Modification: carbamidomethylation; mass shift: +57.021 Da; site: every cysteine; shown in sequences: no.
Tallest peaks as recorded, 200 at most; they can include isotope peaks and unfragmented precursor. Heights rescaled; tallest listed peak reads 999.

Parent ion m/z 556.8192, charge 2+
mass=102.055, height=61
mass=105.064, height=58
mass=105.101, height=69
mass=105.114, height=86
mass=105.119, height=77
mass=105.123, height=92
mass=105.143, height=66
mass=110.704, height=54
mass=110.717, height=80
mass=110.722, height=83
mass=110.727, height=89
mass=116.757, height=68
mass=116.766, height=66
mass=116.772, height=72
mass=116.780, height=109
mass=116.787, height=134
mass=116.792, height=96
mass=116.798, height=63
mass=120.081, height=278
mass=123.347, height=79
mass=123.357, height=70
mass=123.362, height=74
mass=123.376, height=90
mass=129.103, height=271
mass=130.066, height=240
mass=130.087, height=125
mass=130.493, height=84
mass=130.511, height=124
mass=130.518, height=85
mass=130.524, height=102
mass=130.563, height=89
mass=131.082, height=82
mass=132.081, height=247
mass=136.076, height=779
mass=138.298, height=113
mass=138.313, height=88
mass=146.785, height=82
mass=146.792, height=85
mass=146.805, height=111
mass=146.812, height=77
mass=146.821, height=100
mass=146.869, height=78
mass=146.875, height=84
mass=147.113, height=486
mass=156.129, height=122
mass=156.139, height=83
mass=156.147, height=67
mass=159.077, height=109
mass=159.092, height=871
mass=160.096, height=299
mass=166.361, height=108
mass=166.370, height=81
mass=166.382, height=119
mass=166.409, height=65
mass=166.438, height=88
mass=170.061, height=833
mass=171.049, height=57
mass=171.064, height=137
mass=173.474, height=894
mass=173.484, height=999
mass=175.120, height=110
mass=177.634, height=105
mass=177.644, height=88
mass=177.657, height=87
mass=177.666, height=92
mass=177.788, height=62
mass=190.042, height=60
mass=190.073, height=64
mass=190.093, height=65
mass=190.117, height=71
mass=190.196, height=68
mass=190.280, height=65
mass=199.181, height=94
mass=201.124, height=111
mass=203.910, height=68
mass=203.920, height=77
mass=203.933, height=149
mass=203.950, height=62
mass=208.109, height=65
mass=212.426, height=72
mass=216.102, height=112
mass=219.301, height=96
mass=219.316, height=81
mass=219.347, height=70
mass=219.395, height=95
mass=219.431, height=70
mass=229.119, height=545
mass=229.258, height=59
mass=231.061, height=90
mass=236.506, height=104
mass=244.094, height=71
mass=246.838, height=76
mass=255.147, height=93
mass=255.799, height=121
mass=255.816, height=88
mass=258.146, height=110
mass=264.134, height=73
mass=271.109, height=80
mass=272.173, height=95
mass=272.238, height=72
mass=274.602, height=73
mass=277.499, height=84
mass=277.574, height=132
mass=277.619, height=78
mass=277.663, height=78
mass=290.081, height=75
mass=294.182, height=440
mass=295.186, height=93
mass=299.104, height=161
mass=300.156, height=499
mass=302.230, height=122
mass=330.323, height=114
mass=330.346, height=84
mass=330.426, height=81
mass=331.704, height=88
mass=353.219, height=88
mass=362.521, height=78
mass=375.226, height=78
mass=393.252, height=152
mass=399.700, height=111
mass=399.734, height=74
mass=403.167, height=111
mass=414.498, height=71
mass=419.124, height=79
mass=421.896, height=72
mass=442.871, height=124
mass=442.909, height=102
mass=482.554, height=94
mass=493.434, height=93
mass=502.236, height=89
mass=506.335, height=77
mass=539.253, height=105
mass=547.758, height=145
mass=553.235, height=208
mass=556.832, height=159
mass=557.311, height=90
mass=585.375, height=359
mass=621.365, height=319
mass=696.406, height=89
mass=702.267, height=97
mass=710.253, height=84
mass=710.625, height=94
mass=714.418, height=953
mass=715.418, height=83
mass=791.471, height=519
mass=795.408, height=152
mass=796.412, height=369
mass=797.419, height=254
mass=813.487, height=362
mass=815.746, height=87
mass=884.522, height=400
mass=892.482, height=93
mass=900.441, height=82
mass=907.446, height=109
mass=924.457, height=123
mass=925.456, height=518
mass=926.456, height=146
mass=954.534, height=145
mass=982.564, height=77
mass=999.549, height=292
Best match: LDAVESLLPR, probability 99%
Modifications: none
Molecular formula: C49H85N13O16
Monoisotopic mass: 1111.6237 Da
Mass error: +0.1 ppm
Intensity explained: 17%
Bonds covered: 7 of 9
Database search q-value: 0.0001
Taxon: Nitratidesulfovibrio vulgaris
Residues the ladder does not order: S6-L8
Annotation: 714.418 [y6], 229.119 [b2], 300.156 [b3], 884.522 [y8], 813.487 [y7], 585.375 [y5], 999.549 [y9], 201.124 [a2], 175.120 [y1], 272.173 [y2], 255.147 [y2-17], 696.406 [y6-18], 715.418 [y6 13C], 102.055 [imm E]
Likely interfering peptide: WECELVFK [z=2] - 147.113 [y1], 294.182 [y2], 393.252 [y3], 506.335 [y4], 795.408 [y6], 924.457 [y7]

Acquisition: Sample: Nitratidesulfovibrio vulgaris str. Hildenborough. Cell pellets freeze-thaw lysed, deoxycholate, DTT/IAA, in-solution trypsin digestion, BSA spike, C18 ziptip desalting; nanoLC C18 120-min gradient, Orbitrap Fusion positive mode, CID MS2 in ion trap, label-free. Sample conditions: strain: Hildenborough DSM 644; material: whole cell pellet; treatment: no sulfamethoxazole; dose: 0 µM; medium: hydrogen, acetate, sulfate; time: day 31, late stationary phase; extract: tryptic digest of crude extract. The protease here was trypsin. The instrument in this experiment was Orbitrap Fusion; ions were fragmented by HCD.